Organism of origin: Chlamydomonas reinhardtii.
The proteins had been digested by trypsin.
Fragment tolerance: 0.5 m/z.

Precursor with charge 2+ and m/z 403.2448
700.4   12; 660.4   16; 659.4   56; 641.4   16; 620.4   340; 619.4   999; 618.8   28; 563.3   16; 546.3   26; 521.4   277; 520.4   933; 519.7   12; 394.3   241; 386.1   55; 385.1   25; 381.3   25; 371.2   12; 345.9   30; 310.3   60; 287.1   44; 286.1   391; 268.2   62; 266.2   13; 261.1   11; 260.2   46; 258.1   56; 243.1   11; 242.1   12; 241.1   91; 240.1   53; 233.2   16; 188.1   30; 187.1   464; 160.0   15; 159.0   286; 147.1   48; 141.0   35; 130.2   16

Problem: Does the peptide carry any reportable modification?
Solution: The answer is no.

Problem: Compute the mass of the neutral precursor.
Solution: 804.475 Da, from (m/z − 1.00728) × 2.

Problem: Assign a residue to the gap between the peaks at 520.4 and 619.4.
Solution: The interval measures 99.0 and matches valine (V), residue mass 99.1.

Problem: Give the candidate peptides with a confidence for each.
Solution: DAVLFLK (98%)

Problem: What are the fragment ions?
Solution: y1 (147.1) | a2 (159.0) | b2 (187.1) | a3 (258.1) | y2 (260.2) | b3-H2O (268.2) | b3 (286.1) | y5++ (310.3) | y6++ (345.9) | b4-H2O (381.3) | prec-H2O++ (394.3) | y4 (520.4) | y4 M+1 (521.4) | b5 (546.3) | y5 (619.4) | y5 M+1 (620.4) | b6 (659.4) | b6 M+1 (660.4)

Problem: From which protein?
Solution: TOG domain-containing protein (CHLRE_03g149800v5, A0A2K3DVM6), residues 313 to 319.

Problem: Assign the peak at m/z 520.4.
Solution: The m/z 520.4 peak is y4, meaning the last 4 residues (LFLK), charge 1+.

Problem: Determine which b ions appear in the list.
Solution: b2, b3, b5 and b6.